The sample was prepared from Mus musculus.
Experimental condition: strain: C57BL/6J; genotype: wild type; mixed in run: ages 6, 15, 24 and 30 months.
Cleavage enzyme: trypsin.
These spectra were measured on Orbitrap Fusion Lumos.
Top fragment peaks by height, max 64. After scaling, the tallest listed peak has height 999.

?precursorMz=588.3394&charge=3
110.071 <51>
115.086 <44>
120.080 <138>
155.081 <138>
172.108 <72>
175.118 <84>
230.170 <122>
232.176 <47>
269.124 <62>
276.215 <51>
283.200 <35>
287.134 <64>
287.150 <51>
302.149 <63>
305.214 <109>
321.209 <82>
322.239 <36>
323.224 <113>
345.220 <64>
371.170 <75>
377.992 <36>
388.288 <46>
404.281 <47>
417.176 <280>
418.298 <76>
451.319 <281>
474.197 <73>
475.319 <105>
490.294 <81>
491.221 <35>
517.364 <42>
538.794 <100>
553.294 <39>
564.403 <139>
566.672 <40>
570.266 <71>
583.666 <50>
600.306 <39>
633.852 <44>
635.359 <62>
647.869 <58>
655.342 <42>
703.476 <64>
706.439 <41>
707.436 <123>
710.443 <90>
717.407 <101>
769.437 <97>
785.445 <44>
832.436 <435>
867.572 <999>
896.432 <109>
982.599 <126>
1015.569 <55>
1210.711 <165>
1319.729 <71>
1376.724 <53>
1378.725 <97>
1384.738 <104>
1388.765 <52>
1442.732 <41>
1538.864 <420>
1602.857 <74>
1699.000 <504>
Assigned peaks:
451.319 y1
564.403 y2
867.572 y4
982.599 y5
1210.711 y7
553.294 b2
896.432 b5
600.306 b7++
703.476 y3-NH3
647.869 y8-NH3++
717.407 b4-CH4SO
832.436 b5-CH4SO
120.080 imm F
305.214 cleaved tag
Match: [TMTpro]-M[Oxidation]TLDDFRIK[TMTpro] [probable]
Mods: a TMTpro tag on the N-terminus, oxidation on M1 and a TMTpro tag on K9
Elemental formula: C66[13C]14H133N15[15N]4O22S
Precursor mass error: +1.1 ppm
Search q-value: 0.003
Protein match: Keratin, type I cytoskeletal 9 (KRT9, P35527)
Organism: Homo sapiens
Measured neutral mass: 1761.996 Da